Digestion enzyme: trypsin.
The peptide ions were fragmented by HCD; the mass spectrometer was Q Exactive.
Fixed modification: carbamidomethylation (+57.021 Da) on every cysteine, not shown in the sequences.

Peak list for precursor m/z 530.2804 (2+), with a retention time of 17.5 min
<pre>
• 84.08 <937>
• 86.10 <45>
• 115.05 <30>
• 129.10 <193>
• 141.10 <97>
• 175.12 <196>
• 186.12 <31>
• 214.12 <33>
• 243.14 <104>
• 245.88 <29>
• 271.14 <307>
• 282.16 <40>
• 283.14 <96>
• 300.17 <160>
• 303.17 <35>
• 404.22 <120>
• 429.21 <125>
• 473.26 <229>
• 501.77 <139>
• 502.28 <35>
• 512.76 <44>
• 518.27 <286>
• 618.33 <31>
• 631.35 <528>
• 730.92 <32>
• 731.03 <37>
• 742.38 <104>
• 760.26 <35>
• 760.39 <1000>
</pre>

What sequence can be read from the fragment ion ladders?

In neutral form, the 2+ precursor at m/z 530.2804 has a mass of 1058.546 Da.

y-ion series, C-terminus onward, starting at 19.018 (water plus a proton):
y1 175.12: +156.10 = R
y2 303.17: +128.05 = Q
y3 404.22: +101.05 = T
y4 518.27: +114.05 = N
y5 631.35: +113.08 = L/I
y6 760.39: +129.04 = E
Spacing between the final y ion and MH+: 299.16 = tentatively L/I + W, order unknown

b-ion ladder, read starting at the N-terminus, from a single proton (1.007):
b2 300.17: +299.16 = tentatively L/I + W, order unknown
b3 429.21: +129.04 = E

What the steps support is [299.16 Da]ELNTQR; they leave the rest open. I and L are not distinguished.

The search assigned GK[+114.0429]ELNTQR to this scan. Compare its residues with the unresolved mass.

- GK[+114.0429]: calculated 299.159, observed 299.16
Its calculated mass is 1058.547 Da, and the precursor gives 1058.546.

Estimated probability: 99%
Explained peaks: 86.10 -> L/I immonium, 175.12 -> y1, 282.16 -> b2-H2O, 283.14 -> b2-NH3, 300.17 -> b2, 303.17 -> y2, 404.22 -> y3, 429.21 -> b3, 501.77 -> y7++, 518.27 -> y4, 631.35 -> y5, 742.38 -> y6-H2O, 760.39 -> y6